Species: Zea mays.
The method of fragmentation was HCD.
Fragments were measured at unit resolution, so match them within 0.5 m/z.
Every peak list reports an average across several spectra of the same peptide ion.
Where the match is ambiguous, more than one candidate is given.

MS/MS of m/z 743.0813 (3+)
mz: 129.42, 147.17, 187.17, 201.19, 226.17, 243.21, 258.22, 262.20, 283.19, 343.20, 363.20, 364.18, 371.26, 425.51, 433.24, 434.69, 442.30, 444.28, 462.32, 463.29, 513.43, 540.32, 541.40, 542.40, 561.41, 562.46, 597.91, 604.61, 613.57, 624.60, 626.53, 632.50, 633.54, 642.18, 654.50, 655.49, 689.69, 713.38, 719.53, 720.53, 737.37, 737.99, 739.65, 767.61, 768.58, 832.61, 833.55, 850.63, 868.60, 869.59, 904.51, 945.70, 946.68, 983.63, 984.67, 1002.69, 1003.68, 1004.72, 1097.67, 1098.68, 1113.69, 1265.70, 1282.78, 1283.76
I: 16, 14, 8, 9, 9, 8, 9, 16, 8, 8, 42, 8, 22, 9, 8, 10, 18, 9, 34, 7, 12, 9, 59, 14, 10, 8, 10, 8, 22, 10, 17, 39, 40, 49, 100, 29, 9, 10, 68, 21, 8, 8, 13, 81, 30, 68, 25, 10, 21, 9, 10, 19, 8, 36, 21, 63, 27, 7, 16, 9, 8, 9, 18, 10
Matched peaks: y1 +K = 147.17, y2 +D = 262.20, y3 +T = 363.20, y4 +V = 462.32, y6 +GI = 632.50, y7 +S = 719.53, y8 +L = 832.61, y9 +L = 945.70, y10 +G = 1002.69, b3 +RVD = 371.26, b4 +A = 442.30, b5 +V = 541.40, b6 +L = 654.50, b7 +L = 767.61, b8 +T = 868.60, b10 +DN = 1097.67, b11(2+) +Q = 613.57, b12 +G = 1282.78, b12(2+) = 642.18, y4-18 = 444.28, y11-17 = 1113.69, b8-18 = 850.63, b11-18(2+) = 604.61, b12-17 = 1265.70, b13-18(2+) = 689.69, a3 = 343.20, a5 = 513.43, a6 = 626.53, b9 or b19(2+) = 983.63, prec-18(3+) = 737.37, y3 isotope = 364.18, y4 isotope = 463.29, b5 isotope = 542.40, b6 isotope = 655.49, y7 isotope = 720.53, b7 isotope = 768.58, y8 isotope = 833.55, b8 isotope = 869.59, y9 isotope = 946.68, y10 isotope = 1003.68, b10 isotope = 1098.68, b12 isotope = 1283.76
First choice: RVDAVLLTDNQGLLSGIVTDK (prob. 99%)
Explained intensity: 82%; Order not shown by the fragments: R1-D3, D9-N10, G16-I17